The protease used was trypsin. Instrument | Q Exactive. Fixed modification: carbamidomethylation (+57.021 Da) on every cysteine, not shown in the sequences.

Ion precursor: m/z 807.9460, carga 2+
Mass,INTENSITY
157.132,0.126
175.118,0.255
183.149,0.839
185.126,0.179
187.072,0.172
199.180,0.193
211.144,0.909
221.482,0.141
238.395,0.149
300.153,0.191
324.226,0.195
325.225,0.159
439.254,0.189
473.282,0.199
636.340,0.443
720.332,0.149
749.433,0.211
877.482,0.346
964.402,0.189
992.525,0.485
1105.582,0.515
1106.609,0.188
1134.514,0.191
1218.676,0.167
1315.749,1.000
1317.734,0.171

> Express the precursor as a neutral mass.
The value is 1613.877 Da, the product of (m/z − 1.00728) and 2.

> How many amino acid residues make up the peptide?
The peptide is 15 residues long.

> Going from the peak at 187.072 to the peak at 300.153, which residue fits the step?
The residue matching the gap of 113.081 is leucine or isoleucine (L/I), residue mass 113.084.

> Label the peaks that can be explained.
| m/z | ion |
|---|---|
| 175.118 | y1 +R |
| 473.282 | y5 |
| 636.340 | y6 +Y |
| 749.433 | y7 +L |
| 877.482 | y8 +Q |
| 439.254 | y8^2+ |
| 992.525 | y9 +D |
| 1105.582 | y10 +L |
| 1218.676 | y11 +L |
| 1315.749 | y12 +P |
| 187.072 | b2 +DA |
| 300.153 | b3 +I |
| 157.132 | AI-CO internal |
| 183.149 | IP-CO internal |
| 185.126 | AI internal |
| 211.144 | IP internal |
| 324.226 | IPL internal |

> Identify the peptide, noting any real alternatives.
DAIPLLDQLYGGALR
Match confidence: firm